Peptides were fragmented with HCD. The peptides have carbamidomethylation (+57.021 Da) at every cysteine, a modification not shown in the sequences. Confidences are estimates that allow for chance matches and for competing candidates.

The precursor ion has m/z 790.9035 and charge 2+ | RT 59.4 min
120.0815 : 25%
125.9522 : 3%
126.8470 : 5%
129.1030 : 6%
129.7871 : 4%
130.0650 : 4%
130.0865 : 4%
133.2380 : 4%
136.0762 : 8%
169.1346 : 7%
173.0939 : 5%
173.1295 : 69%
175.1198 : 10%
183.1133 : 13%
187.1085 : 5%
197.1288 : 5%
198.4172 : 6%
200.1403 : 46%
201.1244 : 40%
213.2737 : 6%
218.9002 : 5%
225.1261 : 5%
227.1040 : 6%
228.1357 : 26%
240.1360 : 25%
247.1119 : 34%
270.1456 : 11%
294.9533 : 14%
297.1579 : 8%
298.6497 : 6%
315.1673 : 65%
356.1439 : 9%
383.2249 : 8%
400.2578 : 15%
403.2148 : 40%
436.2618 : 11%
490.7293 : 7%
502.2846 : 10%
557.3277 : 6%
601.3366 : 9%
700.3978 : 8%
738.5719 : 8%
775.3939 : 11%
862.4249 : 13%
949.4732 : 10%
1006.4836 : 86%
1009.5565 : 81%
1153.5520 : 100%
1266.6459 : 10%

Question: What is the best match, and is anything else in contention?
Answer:
1) SLNIFGSSWSVRPM (0.99)

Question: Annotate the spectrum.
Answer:
120.0815 → immonium F
173.1295 → a2
183.1133 → b2-H2O
187.1085 → int(SV)
200.1403 → int(LN-CO)
201.1244 → b2
228.1357 → int(LN)
247.1119 → y2
297.1579 → b3-H2O
315.1673 → b3
403.2148 → y3
502.2846 → y4
775.3939 → y6
862.4249 → y7
949.4732 → y8
1006.4836 → y9
1153.5520 → y10
1266.6459 → y11

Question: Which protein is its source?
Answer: V-type proton ATPase 116 kDa subunit a 1 (ATP6V0A1, Q93050), residues 471 to 484.

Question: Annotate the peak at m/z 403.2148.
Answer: At m/z 403.2148 the ion is y3, which denotes the last 3 residues (RPM), charge 1+.